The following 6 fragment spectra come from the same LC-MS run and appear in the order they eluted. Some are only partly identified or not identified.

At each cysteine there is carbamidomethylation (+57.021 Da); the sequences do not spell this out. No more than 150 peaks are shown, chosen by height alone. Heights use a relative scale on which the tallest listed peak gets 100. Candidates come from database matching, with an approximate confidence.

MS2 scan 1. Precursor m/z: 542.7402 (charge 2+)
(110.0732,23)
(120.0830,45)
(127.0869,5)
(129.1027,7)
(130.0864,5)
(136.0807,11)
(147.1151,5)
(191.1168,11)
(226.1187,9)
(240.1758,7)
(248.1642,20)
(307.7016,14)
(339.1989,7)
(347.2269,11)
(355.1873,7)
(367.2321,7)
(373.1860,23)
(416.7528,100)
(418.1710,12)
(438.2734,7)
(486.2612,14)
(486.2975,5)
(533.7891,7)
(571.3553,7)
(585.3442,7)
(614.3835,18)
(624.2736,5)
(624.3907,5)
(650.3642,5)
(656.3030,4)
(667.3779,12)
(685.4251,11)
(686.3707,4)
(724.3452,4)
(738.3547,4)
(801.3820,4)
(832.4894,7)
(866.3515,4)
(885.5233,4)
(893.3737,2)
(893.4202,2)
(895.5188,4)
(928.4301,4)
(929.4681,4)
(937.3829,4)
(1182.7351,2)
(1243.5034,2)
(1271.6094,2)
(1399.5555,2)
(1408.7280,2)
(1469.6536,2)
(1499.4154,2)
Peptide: no peptide assigned

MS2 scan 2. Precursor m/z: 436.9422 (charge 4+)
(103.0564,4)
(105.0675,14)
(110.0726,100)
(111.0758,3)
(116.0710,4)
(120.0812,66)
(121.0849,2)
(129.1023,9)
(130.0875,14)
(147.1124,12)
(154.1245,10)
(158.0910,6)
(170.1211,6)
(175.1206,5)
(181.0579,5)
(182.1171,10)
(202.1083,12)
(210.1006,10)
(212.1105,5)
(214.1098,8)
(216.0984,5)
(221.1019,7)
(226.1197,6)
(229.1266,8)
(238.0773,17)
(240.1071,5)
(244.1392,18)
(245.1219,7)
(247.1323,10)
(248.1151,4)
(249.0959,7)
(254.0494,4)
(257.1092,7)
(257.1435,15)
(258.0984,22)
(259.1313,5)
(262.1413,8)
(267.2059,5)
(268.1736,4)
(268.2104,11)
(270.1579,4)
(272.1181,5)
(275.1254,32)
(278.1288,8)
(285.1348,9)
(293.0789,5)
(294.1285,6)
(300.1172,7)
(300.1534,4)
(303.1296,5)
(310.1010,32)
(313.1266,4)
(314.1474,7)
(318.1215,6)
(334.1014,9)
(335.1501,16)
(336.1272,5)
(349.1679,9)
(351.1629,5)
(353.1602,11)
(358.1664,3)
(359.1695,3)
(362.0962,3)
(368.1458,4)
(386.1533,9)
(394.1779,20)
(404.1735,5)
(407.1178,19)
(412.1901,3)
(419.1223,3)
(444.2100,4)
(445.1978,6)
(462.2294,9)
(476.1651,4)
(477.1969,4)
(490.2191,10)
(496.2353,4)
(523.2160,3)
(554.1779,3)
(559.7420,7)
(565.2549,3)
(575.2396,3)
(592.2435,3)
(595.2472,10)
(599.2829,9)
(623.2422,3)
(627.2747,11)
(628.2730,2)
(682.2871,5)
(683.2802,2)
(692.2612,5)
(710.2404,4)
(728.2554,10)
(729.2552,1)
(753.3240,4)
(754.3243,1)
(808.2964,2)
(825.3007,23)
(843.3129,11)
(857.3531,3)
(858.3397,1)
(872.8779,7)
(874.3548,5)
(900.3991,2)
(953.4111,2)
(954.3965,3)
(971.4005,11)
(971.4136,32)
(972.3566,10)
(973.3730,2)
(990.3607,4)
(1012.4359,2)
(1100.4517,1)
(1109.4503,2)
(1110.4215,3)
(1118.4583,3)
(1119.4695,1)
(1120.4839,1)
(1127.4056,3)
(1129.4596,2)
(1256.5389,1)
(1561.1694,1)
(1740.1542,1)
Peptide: none found

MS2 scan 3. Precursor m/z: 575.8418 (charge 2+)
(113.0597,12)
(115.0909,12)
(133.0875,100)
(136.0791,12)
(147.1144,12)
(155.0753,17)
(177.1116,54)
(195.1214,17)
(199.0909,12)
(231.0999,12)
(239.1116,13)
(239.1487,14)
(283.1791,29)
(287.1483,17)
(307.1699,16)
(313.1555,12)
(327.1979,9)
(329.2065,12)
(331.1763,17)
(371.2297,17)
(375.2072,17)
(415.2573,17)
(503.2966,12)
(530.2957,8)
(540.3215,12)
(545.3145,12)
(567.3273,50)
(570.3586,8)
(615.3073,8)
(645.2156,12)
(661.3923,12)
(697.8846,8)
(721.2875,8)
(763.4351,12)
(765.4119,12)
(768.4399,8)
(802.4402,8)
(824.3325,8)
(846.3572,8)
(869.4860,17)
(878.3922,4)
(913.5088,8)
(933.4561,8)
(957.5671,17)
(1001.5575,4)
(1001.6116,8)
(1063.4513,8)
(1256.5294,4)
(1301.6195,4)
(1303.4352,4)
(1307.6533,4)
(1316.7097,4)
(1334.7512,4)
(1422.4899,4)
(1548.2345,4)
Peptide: unknown

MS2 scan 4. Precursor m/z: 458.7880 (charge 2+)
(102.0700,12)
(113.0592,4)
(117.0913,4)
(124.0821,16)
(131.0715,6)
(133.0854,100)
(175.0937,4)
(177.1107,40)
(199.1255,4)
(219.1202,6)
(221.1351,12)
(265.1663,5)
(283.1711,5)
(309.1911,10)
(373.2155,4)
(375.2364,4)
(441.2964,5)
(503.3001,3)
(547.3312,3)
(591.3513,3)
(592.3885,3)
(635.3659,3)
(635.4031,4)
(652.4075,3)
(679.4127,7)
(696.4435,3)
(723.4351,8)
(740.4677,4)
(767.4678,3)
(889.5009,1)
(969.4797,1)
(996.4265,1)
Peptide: VGRKTVTR
Certainty: tentative, 40%
Fragment assignments: 375.2364 = y3, 441.2964 = b4

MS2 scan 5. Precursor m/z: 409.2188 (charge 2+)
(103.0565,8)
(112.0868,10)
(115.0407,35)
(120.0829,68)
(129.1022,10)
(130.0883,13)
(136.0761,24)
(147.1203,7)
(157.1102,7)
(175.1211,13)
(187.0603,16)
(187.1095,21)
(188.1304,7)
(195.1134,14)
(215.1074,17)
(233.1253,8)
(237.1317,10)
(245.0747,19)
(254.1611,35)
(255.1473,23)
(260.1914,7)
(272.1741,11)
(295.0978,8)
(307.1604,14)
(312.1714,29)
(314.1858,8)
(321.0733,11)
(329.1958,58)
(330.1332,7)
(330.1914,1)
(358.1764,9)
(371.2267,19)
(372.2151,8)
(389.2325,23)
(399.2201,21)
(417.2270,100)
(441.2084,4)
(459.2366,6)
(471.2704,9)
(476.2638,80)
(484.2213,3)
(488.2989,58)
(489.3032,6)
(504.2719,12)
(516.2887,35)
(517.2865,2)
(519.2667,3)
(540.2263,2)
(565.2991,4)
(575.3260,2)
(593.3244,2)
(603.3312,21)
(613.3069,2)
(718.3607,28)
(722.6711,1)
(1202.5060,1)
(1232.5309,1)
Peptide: not identified

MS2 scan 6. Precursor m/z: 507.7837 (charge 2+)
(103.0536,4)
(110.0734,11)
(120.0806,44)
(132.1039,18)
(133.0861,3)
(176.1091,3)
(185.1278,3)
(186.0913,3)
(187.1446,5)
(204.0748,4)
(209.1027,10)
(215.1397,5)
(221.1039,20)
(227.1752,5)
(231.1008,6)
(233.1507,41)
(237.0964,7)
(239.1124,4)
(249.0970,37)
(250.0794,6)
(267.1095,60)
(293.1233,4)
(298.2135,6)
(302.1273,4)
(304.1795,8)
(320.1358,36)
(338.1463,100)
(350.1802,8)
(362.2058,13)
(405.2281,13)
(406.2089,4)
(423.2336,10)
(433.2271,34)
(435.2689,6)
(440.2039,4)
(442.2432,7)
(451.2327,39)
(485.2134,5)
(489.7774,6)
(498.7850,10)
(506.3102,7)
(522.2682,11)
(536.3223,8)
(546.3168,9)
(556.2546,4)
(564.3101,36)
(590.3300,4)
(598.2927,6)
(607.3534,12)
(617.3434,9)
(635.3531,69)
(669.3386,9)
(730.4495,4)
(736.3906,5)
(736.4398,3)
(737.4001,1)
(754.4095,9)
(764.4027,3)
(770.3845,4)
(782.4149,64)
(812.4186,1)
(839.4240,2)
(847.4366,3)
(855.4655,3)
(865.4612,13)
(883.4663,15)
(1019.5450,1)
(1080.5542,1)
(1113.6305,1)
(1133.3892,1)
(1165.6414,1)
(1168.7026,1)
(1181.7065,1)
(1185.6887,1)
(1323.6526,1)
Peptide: unassigned

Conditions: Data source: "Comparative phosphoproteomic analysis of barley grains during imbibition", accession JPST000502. Embryos from imbibed half-grains were extracted in 8 M urea, digested with Lys-C and trypsin, and SDB-XC desalted. Phosphopeptides were enriched by HAMMOC titania tips and analysed by LC-MS/MS on a TripleTOF 5600. Sample conditions: organism: Hordeum vulgare; strain: Golden Promise; material: embryo; extract: phosphopeptide enrichment (HAMMOC, titania). The peptides result from digestion with trypsin. Instrument = TripleTOF 5600.